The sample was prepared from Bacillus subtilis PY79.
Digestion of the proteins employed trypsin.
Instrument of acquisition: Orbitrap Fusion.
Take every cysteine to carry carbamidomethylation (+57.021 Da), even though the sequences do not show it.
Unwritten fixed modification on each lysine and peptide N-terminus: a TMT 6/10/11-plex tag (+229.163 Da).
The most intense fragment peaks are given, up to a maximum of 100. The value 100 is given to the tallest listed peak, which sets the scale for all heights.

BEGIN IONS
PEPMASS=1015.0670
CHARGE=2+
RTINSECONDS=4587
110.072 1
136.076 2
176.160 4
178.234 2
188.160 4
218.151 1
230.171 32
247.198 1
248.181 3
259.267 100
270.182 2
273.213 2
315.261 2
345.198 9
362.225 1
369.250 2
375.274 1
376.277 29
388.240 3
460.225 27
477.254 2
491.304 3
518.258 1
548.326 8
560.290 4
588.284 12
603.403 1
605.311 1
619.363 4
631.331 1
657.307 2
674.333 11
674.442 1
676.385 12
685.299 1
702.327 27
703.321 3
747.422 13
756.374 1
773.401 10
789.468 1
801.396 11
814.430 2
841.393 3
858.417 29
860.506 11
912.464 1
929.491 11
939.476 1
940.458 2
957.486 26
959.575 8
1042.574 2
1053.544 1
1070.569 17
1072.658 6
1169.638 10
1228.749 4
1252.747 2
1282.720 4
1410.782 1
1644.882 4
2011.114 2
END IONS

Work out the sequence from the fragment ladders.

The precursor ion (m/z 1015.0670, charge 2+) has a neutral mass of 2028.119 Da.

y ladder as read from the C-terminus, with water plus a proton (19.018) as the base:
y1 376.277: +357.259 = K(+229.16)
y2 491.304: +115.027 = D
y3 548.326: +57.022 = G
y4 619.363: +71.037 = A
y5 676.385: +57.022 = G
y6 747.422: +71.037 = A
y7 860.506: +113.084 = L/I
y8 959.575: +99.069 = V
y9 1072.658: +113.083 = L/I
y ion 1228.749: +156.091 = possibly R, or G + V (order not shown)
From the last y ion to the intact peptide (MH+): 800.38 = a gap, not read here

b fragments, read from the N-terminus, starting with one proton (1.007):
b1 345.198: +344.191 = D with the terminal +229.16
b2 460.225: +115.027 = D
b3 588.284: +128.059 = Q
b4 702.327: +114.043 = N
b5 801.396: +99.069 = V
b6 858.417: +57.021 = G
b7 957.486: +99.069 = V
b8 1070.569: +113.083 = L/I
b9 1169.638: +99.069 = V
b10 1282.720: +113.082 = L/I
b ion 1410.782: +128.062 = possibly Q, or A + G (order not shown)

The spectrum matches DDQNVGVIVLAGAGDK, whose calculated mass is 2028.126 Da. The ladders do not distinguish L from I.

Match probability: 99%
Marked peaks:
230.171	tag ion
270.182	int. GVI
345.198	b1
369.250	int. VGVI
376.277	y1
460.225	b2
491.304	y2
548.326	y3
560.290	a3
588.284	b3
619.363	y4
674.333	a4
676.385	y5
685.299	b4-NH3
702.327	b4
747.422	y6
773.401	a5
801.396	b5
841.393	b6-NH3
858.417	b6
860.506	y7
929.491	a7
939.476	b7-H2O
940.458	b7-NH3
957.486	b7
959.575	y8
1042.574	a8
1053.544	b8-NH3
1070.569	b8
1072.658	y9
1169.638	b9
1228.749	y11
1282.720	b10
1410.782	b12